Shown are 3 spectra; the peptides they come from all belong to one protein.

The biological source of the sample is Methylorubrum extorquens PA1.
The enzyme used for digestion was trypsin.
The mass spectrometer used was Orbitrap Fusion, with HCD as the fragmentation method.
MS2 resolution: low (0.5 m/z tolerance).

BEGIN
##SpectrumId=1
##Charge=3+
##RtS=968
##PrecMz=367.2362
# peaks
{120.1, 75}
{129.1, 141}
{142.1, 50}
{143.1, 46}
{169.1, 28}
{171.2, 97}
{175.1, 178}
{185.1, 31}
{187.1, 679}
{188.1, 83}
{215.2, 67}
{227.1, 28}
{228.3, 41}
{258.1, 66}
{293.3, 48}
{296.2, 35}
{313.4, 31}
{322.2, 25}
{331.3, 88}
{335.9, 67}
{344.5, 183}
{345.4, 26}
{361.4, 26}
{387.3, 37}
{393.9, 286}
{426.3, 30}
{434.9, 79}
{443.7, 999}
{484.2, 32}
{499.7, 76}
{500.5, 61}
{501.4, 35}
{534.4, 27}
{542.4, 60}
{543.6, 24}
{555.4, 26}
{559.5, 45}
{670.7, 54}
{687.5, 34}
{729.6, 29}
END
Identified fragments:
175.1,y1
331.3,y2
559.5,y4
687.5,y5
344.5,y5++
393.9,y6++
443.7,y7++
215.2,b2
187.1,a2
Peptide call: TIVVKVERR (high)

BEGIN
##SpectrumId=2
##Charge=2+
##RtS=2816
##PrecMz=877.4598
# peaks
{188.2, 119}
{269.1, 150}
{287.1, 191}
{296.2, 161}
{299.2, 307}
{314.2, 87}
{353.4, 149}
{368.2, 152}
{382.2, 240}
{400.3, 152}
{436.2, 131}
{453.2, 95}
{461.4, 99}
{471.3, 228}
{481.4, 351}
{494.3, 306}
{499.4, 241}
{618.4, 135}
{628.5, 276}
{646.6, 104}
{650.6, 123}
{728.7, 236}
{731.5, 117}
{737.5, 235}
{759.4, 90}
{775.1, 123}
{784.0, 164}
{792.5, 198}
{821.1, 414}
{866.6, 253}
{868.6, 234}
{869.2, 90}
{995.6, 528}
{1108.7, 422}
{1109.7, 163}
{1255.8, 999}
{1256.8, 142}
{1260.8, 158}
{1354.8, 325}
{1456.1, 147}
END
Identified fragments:
494.3,y4
650.6,y5
737.5,y6
866.6,y7
995.6,y8
1108.7,y9
1255.8,y10
1354.8,y11
728.7,y12++
792.5,y13++
821.1,y14++
299.2,b3
400.3,b4
499.4,b5
646.6,b6
1260.8,b11
382.2,b4-H2O
481.4,b5-H2O
471.3,a5
618.4,a6
731.5,a7
628.5,b6-H2O or y10++
868.6,prec-H2O++
1109.7,y9 isotope
1256.8,y10 isotope
Peptide call: IGQTVFIEESRPYSK (high)

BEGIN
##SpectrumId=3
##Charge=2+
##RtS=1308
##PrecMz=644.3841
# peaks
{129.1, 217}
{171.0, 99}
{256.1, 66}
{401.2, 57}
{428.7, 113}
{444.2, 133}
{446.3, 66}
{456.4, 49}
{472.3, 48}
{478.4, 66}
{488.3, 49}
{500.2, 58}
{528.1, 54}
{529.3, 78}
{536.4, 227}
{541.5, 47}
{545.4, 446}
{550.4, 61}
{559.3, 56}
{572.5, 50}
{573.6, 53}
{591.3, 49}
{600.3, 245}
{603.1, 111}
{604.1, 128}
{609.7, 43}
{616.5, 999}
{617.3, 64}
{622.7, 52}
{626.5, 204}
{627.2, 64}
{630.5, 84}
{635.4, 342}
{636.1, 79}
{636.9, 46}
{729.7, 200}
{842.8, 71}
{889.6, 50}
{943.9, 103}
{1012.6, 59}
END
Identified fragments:
630.5,y5
729.7,y6
842.8,y7
943.9,y8
536.4,y9++
446.3,b4
559.3,b5
541.5,b5-H2O
635.4,prec-H2O++
Peptide call: TDKTIVVKVER (high)

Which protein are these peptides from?
Small ribosomal subunit protein uS17 (rpsQ, A9W4R0).

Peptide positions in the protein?
TDKTIVVKVER (15-25), TIVVKVERR (18-26), IGQTVFIEESRPYSK (53-67).

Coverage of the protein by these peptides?
Out of 88 residues, 27; that is 31%.